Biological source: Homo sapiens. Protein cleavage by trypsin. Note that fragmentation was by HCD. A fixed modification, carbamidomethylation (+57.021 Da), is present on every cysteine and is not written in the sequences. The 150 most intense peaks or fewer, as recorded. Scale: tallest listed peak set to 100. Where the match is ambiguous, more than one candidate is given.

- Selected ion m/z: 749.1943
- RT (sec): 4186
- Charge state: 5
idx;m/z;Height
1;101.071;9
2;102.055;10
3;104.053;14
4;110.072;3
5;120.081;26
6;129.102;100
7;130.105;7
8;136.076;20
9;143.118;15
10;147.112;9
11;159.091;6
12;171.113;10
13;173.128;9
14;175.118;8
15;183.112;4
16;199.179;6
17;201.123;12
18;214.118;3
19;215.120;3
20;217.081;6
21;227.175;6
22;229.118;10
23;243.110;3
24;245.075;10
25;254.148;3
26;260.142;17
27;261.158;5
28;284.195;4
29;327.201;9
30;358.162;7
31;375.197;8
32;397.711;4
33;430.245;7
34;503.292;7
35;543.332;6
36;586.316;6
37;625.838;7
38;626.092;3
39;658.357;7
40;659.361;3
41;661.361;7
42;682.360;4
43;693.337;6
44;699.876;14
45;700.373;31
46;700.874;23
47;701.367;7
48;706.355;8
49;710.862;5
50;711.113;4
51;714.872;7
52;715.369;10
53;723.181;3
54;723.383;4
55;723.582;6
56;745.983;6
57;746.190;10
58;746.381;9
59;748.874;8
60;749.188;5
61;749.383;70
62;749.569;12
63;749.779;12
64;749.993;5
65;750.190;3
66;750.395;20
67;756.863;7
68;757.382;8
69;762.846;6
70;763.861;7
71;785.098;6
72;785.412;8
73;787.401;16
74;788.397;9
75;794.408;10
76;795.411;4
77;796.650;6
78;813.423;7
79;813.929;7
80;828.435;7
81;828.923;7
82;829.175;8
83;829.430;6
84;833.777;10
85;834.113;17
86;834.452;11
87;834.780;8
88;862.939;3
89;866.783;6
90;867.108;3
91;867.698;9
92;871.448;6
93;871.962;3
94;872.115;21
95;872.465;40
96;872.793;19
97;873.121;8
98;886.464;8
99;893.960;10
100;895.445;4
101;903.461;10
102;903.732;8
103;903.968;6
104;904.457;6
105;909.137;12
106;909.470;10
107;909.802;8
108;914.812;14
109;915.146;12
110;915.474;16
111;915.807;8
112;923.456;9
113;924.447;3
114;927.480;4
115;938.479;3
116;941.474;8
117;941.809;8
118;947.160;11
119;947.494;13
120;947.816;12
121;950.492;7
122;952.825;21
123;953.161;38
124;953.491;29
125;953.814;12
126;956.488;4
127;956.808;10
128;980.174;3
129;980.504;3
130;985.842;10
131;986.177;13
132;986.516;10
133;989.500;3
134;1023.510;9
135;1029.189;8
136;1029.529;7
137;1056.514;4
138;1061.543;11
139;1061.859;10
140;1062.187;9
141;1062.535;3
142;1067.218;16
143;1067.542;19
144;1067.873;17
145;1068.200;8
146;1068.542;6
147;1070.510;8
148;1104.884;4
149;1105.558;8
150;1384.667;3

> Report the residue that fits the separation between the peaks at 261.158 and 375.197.
Difference 114.039, in line with asparagine (N) (residue mass 114.043).

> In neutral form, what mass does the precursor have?
From (m/z − 1.00728) × 5 we get 3740.935 Da.

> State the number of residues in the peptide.
It has 31 residues.

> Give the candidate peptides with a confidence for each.
MKGLIDEVNQDFTNRINKLKNSLFEYQKNNK
Confidence in the match: 0.99

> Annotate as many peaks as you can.
y1 = 147.112, y2 = 261.158, y3 = 375.197, y4 = 503.292, y6 = 794.408, y6²⁺ = 397.711, y7 = 923.456, y8 = 1070.510, y11 = 1384.667, y13²⁺ = 813.423, y20³⁺ = 833.777, y21³⁺ = 872.115, y22³⁺ = 914.812, y23³⁺ = 952.825, y24³⁺ = 985.842, y26³⁺ = 1067.218, y27³⁺ = 1104.884, b2 = 260.142, b4 = 430.245, b5 = 543.332, b6 = 658.357, b7 = 787.401, b8 = 886.464, b18³⁺ = 706.355, y1-H2O = 129.102, parent⁵⁺ = 749.188, internal GLI = 284.195, internal IDE = 358.162, imm(Q) = 101.071, imm(E) = 102.055, imm(M) = 104.053, imm(F) = 120.081, imm(Y) = 136.076, y1-H2O M+1 = 130.105, b6 M+1 = 659.361, y6 M+1 = 795.411, y13²⁺ M+1 = 813.929, y20³⁺ M+1 = 834.113, y20³⁺ M+2 = 834.452, y20³⁺ M+3 = 834.780, y22³⁺ M+1 = 915.146, y22³⁺ M+2 = 915.474, y22³⁺ M+3 = 915.807, y23³⁺ M+1 = 953.161, y23³⁺ M+2 = 953.491, y24³⁺ M+1 = 986.177, y24³⁺ M+2 = 986.516

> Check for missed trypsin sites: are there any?
5 skipped, after K2, R15, K18, K20 and K28.

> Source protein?
Fibrinogen alpha chain (FGA, P02671), residues 70 to 100.

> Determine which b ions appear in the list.
b2, b4, b5, b6, b7, b8 and b18.

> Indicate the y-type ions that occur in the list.
y1, y2, y3, y4, y6, y7, y8, y11, y13, y20, y21, y22, y23, y24, y26 and y27.